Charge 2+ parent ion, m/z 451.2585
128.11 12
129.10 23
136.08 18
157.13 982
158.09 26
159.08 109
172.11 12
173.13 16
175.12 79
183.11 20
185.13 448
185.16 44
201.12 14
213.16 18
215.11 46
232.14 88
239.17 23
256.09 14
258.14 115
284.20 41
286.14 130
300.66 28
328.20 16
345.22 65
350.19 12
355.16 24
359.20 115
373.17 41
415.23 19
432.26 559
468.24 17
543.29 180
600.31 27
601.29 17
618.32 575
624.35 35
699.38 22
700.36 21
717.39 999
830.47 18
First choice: AIVE[+57.0215]SIGR (good)
Modified residues: carbamidomethylation on E4 | Calculated monoisotopic mass: 900.5029 Da | Precursor mass error: -0.5 ppm | Organism: Dictyostelium discoideum
Peak assignments:
| m/z | ion |
|---|---|
| 717.39 | y6 |
| 157.13 | a2 |
| 618.32 | y5 |
| 432.26 | y4 |
| 185.13 | b2 |
| 286.14 | internal VE[+57.0215] |
| 359.20 | y6²⁺ |
| 258.14 | internal SIG |
| 232.14 | y2 |
| 175.12 | y1 |
| 345.22 | y3 |
| 215.11 | y2-NH3 |
| 185.16 | internal IV-CO |
| 373.17 | internal VE[+57.0215]S |
| 284.20 | b3 |
| 300.66 | y5-H2O²⁺ |
| 600.31 | y5-H2O |
| 158.09 | y1-NH3 |
| 355.16 | internal VE[+57.0215]S-H2O |
| 699.38 | y6-H2O |
| 700.36 | y6-NH3 |
| 183.11 | internal SI-H2O |
| 415.23 | y4-NH3 |
| 213.16 | internal IV |
| 830.47 | y7 |
| 601.29 | y5-NH3 |
| 173.13 | internal SI-CO |
| 328.20 | y3-NH3 |
| 201.12 | internal SI |
| 350.19 | y6-H2O²⁺ |

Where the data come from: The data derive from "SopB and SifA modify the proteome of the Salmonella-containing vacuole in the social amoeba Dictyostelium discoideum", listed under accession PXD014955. Organisms in this study: Dictyostelium discoideum and Salmonella enterica subsp. enterica serovar Typhimurium str. 14028S. The digest was prepared with trypsin. Spectra were acquired by HCD fragmentation; the instrument was Q Exactive.